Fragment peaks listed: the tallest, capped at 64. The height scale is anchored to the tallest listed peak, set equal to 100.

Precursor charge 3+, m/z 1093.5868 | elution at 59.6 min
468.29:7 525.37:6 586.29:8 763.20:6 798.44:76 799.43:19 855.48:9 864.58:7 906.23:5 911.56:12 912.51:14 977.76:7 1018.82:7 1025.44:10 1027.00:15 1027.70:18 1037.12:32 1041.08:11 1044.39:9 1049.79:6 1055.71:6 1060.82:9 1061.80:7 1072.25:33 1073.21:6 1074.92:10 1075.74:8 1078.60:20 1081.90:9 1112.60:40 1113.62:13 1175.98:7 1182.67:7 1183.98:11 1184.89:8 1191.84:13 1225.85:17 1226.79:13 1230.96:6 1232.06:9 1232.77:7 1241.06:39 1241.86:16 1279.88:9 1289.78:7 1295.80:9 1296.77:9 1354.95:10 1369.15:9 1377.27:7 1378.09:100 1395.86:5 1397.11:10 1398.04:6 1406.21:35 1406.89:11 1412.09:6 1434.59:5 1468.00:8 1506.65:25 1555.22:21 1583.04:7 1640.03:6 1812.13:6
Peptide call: no confident match

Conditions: Derived from Homo sapiens. Experimental condition: clinical group: normal disc. Cleavage enzyme: trypsin. Instrument = LTQ Orbitrap Velos; fragmentation = CID. Low-resolution MS/MS; allow 0.5 m/z on fragment masses.